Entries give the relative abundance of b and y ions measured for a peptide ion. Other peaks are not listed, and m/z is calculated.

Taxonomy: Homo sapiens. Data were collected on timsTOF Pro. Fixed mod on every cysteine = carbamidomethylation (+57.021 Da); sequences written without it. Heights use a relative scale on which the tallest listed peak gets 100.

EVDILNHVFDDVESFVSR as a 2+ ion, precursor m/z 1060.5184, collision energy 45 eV
344.1452 ... 100 b_3
457.2293 ... 64 b_4
508.2878 ... 27 y_4
570.3134 ... 55 b_5
724.3624 ... 32 y_6
821.4152 ... 40 b_7
823.4308 ... 36 y_7
920.4836 ... 75 b_8
1053.4847 ... 54 y_9
1067.5520 ... 52 b_9
1200.5531 ... 55 y_10
1436.6804 ... 37 y_12

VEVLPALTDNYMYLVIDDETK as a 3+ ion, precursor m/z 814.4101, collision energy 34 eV
229.1183 ... 35 b_2
328.1867 ... 85 b_3
441.2708 ... 63 b_4
538.3235 ... 54 b_5
607.2570 ... 48 y_5
609.3607 ... 42 b_6
720.3410 ... 56 y_6
722.4447 ... 30 b_7
819.4094 ... 63 y_7
823.4924 ... 36 b_8
932.4935 ... 100 y_8
1000.9797 ... 25 y_17(2+)
1052.5623 ... 26 b_10
1057.5217 ... 28 y_18(2+)
1095.5569 ... 36 y_9
1215.6256 ... 37 b_11
1226.5973 ... 38 y_10
1346.6660 ... 43 b_12
1509.7294 ... 27 b_13

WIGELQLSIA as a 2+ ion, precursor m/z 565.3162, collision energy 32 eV
300.1707 ... 83 b_2
357.1921 ... 51 b_3
486.2347 ... 100 b_4
599.3188 ... 64 b_5
727.3774 ... 92 b_6
840.4614 ... 47 b_7
943.5459 ... 14 y_9

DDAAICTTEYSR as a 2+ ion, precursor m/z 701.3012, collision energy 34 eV
373.1354 ... 91 b_4
646.2501 ... 97 b_6
756.3522 ... 100 y_6
916.3829 ... 100 y_7
1029.4669 ... 57 y_8
1100.5040 ... 91 y_9

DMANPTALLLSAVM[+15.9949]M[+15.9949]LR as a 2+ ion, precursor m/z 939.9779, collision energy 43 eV
318.1118 ... 66 b_3
432.1548 ... 89 b_4
681.3422 ... 70 y_5
701.2923 ... 35 b_7
752.3793 ... 82 y_6
814.3763 ... 60 b_8
839.4114 ... 100 y_7
927.4604 ... 73 b_9
952.4954 ... 75 y_8
1065.5795 ... 11 y_9

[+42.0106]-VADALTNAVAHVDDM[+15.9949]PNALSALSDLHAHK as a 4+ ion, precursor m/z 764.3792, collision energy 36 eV
284.1717 ... 87 y_2
328.1503 ... 100 b_3
355.2088 ... 32 y_3
399.1874 ... 38 b_4
404.2090 ... 80 y_7(2+)
460.7511 ... 68 y_8(2+)
492.2677 ... 20 y_4
553.2855 ... 43 b_11(2+)
596.3276 ... 32 y_11(2+)
605.3518 ... 49 y_5
631.8462 ... 86 y_12(2+)
720.3787 ... 47 y_6
798.3992 ... 66 b_8
807.4108 ... 49 y_7
920.4948 ... 28 y_8
991.5320 ... 78 y_9
1078.5640 ... 66 y_10
1124.5493 ... 49 b_22(2+)

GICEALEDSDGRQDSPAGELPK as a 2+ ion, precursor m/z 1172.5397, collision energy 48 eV
357.2496 ... 82 y_3
798.4356 ... 100 y_8
888.3768 ... 77 b_8
975.4088 ... 31 b_9
1546.6438 ... 74 b_14

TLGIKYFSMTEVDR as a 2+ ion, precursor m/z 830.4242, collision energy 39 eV
272.1605 ... 53 b_3
385.2445 ... 69 b_4
619.3046 ... 52 y_5
1041.5438 ... 100 b_9
1147.5088 ... 46 y_9
1271.6340 ... 38 b_11
1275.6038 ... 31 y_10
1388.6879 ... 60 y_11

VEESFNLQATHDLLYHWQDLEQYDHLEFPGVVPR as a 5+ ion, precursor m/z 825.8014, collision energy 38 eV
470.3085 ... 74 y_4
507.2926 ... 46 y_9(2+)
575.8220 ... 79 y_10(2+)
624.3828 ... 52 y_6
633.3355 ... 61 y_11(2+)
771.4512 ... 29 y_7
778.8964 ... 46 y_13(2+)
899.9598 ... 13 y_15(2+)
900.4938 ... 41 y_8
957.4733 ... 30 y_16(2+)
1013.5778 ... 57 y_9
1021.5025 ... 71 y_17(2+)
1042.4972 ... 49 b_17(2+)
1114.5422 ... 55 y_18(2+)
1164.0400 ... 100 b_19(2+)
1183.0717 ... 98 y_19(2+)
1265.6637 ... 48 y_11

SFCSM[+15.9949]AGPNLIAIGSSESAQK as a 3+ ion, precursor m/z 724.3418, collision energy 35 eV
433.2405 ... 46 y_4
736.3472 ... 40 y_7
757.2643 ... 47 b_7
793.3687 ... 100 y_8
906.4527 ... 27 y_9
977.4898 ... 49 y_10
1081.4441 ... 38 b_10